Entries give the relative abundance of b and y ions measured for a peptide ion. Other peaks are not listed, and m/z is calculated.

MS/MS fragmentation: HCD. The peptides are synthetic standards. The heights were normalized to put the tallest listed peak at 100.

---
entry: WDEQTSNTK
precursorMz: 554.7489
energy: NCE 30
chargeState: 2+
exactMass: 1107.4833
mzs: [147.113, 248.160, 339.674, 362.203, 431.156, 449.235, 550.283, 678.342, 807.384, 922.411]
intensities: [18, 21, 3, 12, 14, 40, 60, 45, 21, 100]
label: ["y1+", "y2+", "y6++", "y3+", "b3+", "y4+", "y5+", "y6+", "y7+", "y8+"]

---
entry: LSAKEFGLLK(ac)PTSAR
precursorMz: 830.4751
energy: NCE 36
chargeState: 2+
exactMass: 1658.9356
mzs: [175.119, 201.123, 333.188, 529.298, 531.289, 676.366, 701.394, 814.478, 927.562, 984.584, 1131.652, 1260.695, 1388.790]
intensities: [29, 19, 3, 25, 71, 3, 40, 47, 25, 88, 100, 81, 5]
label: ["y1+", "b2+", "y3+", "b5+", "y5+", "b6+", "y6+", "y7+", "y8+", "y9+", "y10+", "y11+", "y12+"]

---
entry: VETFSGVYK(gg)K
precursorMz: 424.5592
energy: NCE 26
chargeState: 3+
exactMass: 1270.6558
mzs: [147.113, 229.118, 276.661, 326.195, 330.166, 389.251, 471.756, 522.280, 552.314, 586.801, 621.288, 651.382, 708.404, 720.356, 795.436, 942.504]
intensities: [6, 36, 8, 5, 7, 23, 8, 8, 100, 3, 15, 15, 28, 2, 62, 6]
label: ["y1+", "b2+", "y3++", "y4++", "b3+", "y2+", "y7++", "y8++", "y3+", "y9++", "b6+", "y4+", "y5+", "b7+", "y6+", "y7+"]

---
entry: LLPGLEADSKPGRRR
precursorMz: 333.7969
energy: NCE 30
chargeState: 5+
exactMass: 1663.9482
mzs: [175.119, 214.470, 227.175, 286.179, 321.201, 324.521, 348.200, 381.250, 385.249, 428.765, 486.278, 521.797, 586.318]
intensities: [43, 6, 25, 29, 100, 11, 15, 22, 10, 62, 37, 12, 12]
label: ["y1+", "y5+++", "b2+", "y7+++", "y5++", "y8+++", "y9+++", "b4+", "y6++", "y7++", "y8++", "y9++", "y10++"]

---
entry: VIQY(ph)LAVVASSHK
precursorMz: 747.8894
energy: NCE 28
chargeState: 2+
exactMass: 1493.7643
mzs: [147.113, 213.160, 284.172, 341.218, 371.204, 458.236, 529.273, 584.248, 628.341, 641.813, 697.332, 698.355, 727.410, 768.369, 798.447, 867.438, 911.531, 966.506, 1154.561, 1282.619]
intensities: [23, 33, 8, 27, 14, 37, 74, 46, 93, 100, 31, 39, 64, 39, 88, 28, 61, 5, 79, 24]
label: ["y1+", "b2+", "y2+", "b3+", "y3+", "y4+", "y5+", "b4+", "y6+", "y11++", "b5+", "y12++", "y7+", "b6+", "y8+", "b7+", "y9+", "b8+", "y10+", "y11+"]